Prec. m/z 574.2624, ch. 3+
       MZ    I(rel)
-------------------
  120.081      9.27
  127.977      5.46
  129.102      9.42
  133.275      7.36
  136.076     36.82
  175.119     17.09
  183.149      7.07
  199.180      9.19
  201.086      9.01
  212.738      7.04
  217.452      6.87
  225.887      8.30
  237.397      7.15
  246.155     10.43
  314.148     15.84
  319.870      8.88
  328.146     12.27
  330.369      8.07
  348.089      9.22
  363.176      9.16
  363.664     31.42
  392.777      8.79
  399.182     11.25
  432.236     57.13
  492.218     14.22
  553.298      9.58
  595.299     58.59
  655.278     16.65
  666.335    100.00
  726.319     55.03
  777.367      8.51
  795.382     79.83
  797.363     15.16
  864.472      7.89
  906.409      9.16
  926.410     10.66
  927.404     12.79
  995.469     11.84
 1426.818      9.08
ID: PQHEYAAEEAYWAR
Confidence in the match: 99%
Alternatives: none in contention
Modifications: none
Chemical formula: C78H105N21O24
Monoisotopic mass: 1719.7641 Da
Error: +0.7 ppm
Taxon: Trichoplusia ni
Observed mass: 1719.765 Da
Ion assignments:
immonium Y	136.076
y1	175.119
int(AE)	201.086
y2	246.155
b5++	328.146
b3	363.176
b6++	363.664
b7++	399.182
y3	432.236
b4	492.218
y4	595.299
b5	655.278
y5	666.335
b6	726.319
y6-H2O	777.367
y6	795.382
b7	797.363
y7-H2O	906.409
b8	926.410
y8	995.469

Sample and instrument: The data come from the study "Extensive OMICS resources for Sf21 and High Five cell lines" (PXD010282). The study's record names Spodoptera frugiperda and Trichoplusia ni. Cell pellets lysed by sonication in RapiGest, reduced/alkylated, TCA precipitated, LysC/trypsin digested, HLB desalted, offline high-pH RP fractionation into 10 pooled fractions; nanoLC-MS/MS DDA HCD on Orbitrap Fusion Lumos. The sample: strain: High Five; material: cells; extract: tryptic peptides, high pH reversed-phase prefractionated; method: MaxQuant Andromeda peak list, HCD FTMS. Proteolysis: trypsin. The peak lists were processed by MaxQuant, which moves fragments of known charge to their 1+ m/z.